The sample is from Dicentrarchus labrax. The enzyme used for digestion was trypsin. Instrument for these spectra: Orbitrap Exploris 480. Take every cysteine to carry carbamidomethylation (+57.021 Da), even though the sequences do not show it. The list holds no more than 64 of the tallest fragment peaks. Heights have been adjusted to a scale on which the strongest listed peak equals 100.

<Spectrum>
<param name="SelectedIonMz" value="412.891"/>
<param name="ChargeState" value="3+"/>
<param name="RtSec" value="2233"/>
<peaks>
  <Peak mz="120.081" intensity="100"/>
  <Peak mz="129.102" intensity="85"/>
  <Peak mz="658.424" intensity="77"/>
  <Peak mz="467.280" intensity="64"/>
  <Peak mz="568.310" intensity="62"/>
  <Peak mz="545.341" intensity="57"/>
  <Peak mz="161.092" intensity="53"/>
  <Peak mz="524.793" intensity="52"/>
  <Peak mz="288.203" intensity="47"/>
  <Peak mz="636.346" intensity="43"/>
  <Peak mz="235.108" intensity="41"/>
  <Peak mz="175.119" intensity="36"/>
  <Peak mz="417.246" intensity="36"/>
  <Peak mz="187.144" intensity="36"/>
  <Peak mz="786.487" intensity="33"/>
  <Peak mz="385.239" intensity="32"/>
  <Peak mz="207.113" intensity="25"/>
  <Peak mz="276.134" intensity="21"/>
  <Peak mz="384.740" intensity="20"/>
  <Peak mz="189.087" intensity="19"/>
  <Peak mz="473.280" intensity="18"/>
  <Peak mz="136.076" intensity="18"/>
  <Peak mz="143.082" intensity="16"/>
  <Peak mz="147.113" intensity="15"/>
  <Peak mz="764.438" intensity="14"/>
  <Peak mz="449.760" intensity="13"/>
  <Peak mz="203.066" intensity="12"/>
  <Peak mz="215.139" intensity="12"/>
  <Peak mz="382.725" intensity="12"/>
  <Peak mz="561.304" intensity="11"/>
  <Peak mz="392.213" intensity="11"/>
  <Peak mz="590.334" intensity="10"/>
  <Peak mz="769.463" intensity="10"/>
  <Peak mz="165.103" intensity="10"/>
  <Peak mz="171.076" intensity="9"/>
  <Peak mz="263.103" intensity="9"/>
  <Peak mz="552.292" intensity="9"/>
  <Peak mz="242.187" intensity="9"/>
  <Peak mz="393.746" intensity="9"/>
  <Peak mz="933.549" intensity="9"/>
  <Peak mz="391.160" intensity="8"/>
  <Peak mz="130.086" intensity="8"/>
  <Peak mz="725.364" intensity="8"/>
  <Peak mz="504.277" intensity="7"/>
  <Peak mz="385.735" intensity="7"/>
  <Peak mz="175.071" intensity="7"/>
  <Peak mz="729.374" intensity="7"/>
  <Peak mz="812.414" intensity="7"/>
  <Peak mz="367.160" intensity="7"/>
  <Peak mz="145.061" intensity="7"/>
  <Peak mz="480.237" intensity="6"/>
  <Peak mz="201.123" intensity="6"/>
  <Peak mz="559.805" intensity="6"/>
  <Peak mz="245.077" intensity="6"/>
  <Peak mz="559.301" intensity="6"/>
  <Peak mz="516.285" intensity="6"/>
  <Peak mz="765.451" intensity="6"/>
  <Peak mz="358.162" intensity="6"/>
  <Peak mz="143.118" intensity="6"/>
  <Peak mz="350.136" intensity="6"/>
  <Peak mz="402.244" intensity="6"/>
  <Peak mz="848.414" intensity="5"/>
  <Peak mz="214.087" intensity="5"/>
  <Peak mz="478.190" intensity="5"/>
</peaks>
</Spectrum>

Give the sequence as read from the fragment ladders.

The precursor ion (m/z 412.891, charge 3+) has a neutral mass of 1235.651 Da.

The y ions, taken from the C-terminus, build up from water plus a proton (19.018):
y1 175.119: +156.101 = R
y2 288.203: +113.084 = L/I
y3 417.246: +129.043 = E
y4 545.341: +128.095 = K
y5 658.424: +113.083 = L/I
y6 786.487: +128.063 = Q
y7 933.549: +147.062 = F
From the end of the y ladder to the whole peptide (MH+): 303.11 = residues not identified by this step

From these steps alone: [gap 303.11]FQLKELR. Mass does not tell L from I, so L stands for either.

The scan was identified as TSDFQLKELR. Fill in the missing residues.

TSD accounts for the 303.11 gap (calc. 303.107).
Whole peptide: calculated 1235.651 Da, measured 1235.651.

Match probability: 0.99
Assignments:
120.081	F immonium
161.092	a2
171.076	b2-H2O
175.071	SD-CO internal
175.119	y1
189.087	b2
203.066	SD internal
235.108	DF-CO internal
242.187	LK internal
263.103	DF internal
276.134	FQ internal
288.203	y2
350.136	SDF internal
384.740	y6-H2O++
391.160	DFQ internal
393.746	y6++
417.246	y3
467.280	y7++
478.190	SDFQ internal
516.285	y8-NH3++
524.793	y8++
545.341	y4
559.301	y9-H2O++
559.805	y9-H2O++ M+1
568.310	y9++
658.424	y5
769.463	y6-NH3
786.487	y6
933.549	y7